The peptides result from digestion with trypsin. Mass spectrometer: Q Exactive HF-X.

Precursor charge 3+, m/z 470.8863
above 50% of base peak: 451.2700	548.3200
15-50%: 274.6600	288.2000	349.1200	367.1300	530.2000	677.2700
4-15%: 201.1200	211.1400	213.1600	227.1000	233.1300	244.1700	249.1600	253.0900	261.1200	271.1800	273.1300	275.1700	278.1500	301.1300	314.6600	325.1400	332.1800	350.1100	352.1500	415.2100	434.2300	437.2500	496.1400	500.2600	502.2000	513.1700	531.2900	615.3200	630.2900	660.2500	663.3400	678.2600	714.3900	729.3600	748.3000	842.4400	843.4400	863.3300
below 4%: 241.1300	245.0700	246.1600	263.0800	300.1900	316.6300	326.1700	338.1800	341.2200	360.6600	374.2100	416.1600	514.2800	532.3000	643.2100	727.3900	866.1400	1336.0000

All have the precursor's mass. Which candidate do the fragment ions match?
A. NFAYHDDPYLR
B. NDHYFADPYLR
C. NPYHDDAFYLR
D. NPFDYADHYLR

Candidate B. Per candidate, the matched b and y ions number 8 for A, 11 for B, 2 for C and 2 for D.

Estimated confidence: confident, 99%
Ions assigned:
ion	m/z
y2 +LR	288.2000
y3 +Y	451.2700
y4 +P	548.3200
y4^2+	274.6600
y5 +D	663.3400
y5^2+	332.1800
b3 +NDH	367.1300
b4 +Y	530.2000
b5 +F	677.2700
b6 +A	748.3000
b7 +D	863.3300
y2-17	271.1800
y4-17	531.2900
b3-18	349.1200
b3-17	350.1100
b4-17	513.1700
b5-17	660.2500
a4	502.2000
int HY	301.1300